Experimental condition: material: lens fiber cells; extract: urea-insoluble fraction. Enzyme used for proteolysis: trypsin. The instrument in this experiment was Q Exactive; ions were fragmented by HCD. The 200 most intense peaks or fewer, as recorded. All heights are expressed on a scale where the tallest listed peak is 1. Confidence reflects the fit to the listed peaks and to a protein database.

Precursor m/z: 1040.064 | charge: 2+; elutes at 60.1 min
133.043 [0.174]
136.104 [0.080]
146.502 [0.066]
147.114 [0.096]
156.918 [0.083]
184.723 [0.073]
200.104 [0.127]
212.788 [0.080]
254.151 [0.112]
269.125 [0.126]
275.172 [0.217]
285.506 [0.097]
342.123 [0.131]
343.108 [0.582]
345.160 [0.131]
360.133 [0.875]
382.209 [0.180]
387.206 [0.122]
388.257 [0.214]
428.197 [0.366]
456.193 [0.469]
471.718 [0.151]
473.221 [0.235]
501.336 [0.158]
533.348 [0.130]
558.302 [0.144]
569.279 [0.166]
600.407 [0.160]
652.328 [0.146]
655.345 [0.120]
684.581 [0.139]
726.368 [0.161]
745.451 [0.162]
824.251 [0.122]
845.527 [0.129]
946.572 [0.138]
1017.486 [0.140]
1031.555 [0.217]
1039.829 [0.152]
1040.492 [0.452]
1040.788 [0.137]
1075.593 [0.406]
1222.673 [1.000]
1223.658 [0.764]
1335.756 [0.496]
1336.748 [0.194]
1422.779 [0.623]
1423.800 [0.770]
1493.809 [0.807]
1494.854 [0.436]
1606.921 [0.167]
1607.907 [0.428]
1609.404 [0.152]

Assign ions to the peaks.
133.04 imm. C(cam), 147.11 y1, 200.10 b2, 275.17 y3, 342.12 b3-H2O, 343.11 b3-NH3, 345.16 int. AC[Carbamidomethyl]I, 360.13 b3, 387.21 int. C[Carbamidomethyl]IL, 388.26 y4, 456.19 b4-NH3, 473.22 b4, 501.34 y5, 569.28 b5-NH3, 600.41 y6, 726.37 b7-H2O, 845.53 y9, 946.57 y10, 1031.56 precursor-NH3 2+, 1075.59 y11, 1222.67 y12, 1335.76 y13, 1336.75 y13 isotope, 1422.78 y14, 1493.81 y15, 1606.92 y16

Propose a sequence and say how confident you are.
QAC[Carbamidomethyl]ILASIFETTGSVLLGAK
Posterior probability: 99%